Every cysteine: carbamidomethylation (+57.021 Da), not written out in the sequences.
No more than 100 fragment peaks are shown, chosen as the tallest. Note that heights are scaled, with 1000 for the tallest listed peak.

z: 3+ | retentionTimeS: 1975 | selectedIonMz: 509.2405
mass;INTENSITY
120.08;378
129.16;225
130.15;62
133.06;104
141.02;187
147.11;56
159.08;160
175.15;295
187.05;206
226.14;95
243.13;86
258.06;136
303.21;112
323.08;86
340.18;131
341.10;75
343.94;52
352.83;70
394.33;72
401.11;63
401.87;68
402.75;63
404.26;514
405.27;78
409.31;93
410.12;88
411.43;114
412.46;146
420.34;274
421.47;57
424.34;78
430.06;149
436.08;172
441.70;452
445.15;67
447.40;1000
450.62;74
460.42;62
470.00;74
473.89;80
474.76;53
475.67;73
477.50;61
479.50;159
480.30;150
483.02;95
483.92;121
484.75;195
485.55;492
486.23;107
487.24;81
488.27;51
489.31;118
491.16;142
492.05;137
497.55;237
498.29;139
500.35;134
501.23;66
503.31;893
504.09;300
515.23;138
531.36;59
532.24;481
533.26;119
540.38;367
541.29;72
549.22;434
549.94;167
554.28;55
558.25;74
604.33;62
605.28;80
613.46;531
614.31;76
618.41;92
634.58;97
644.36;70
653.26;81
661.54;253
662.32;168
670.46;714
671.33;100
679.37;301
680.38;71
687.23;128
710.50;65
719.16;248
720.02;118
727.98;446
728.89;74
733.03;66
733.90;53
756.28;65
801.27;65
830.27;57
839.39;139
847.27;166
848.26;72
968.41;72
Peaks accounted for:
120.08  imm F
159.08  a2
175.15  y1
187.05  b2
303.21  y2
340.18  y5 2+
404.26  y3
405.27  y3 13C
420.34  y6 2+
424.34  b7 2+
447.40  y10 3+
484.75  y7 2+
485.55  y11 3+
503.31  p-H2O 3+
532.24  y4
533.26  y4 13C
549.22  y8 2+
558.25  b5
613.46  y9 2+
670.46  y10 2+
679.37  y5
680.38  y5 13C
687.23  b6
727.98  y11 2+
830.27  b7-NH3
839.39  y6
847.27  b7
848.26  b7 13C
968.41  y7
Possible sequences: {"ADNKEECFQTKR": "very strong"}
Modified residues: only the fixed ones
Explained intensity: 52%
From protein: Alpha-fetoprotein (Afp, P02772)
Location: 191-202
Residues the ladder does not order: none

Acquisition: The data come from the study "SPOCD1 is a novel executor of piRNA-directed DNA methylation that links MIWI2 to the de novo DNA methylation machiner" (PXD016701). The biological source of the sample is Mus musculus. Enzymatic digestion was performed using trypsin. Run on Orbitrap Fusion Lumos, fragmented with HCD. Fragment m/z values are accurate only to about 0.5.